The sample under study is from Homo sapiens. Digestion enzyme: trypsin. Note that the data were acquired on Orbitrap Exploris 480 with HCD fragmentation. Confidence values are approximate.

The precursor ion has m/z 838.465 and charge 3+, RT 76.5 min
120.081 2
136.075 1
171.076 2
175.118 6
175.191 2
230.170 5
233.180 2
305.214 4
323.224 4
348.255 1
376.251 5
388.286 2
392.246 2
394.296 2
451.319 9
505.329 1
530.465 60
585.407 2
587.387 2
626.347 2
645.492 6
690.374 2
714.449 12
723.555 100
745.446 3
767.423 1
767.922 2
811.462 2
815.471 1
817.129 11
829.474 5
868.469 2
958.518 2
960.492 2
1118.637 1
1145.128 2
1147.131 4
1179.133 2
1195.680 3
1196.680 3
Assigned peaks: 175.118 y1+, 585.407 y5+, 714.449 y6+, 829.474 y7+, 958.518 y8+, 745.446 y10++, 392.246 b1+, 505.329 b2+, 811.462 y7-H2O+, 960.492 b6-CH4SO+, 817.129 precursor-CH4SO+++, 305.214 tag ion
ID: [TMTpro]-SLM[Oxidation]EQDVK[TMTpro]EN[Deamidated]EALLLR
P(correct): 0.90
Modifications: a TMTpro tag on the N-terminus, oxidation on M3, a TMTpro tag on K8 and deamidation on N10
Theoretical neutral mass: 2512.3704 Da
Backbone bonds with an ion: 8 of 15
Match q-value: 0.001
Source protein: Fermitin family homolog 2 (FERMT2, Q96AC1)
Species: Homo sapiens
Observed mass: 2512.373 Da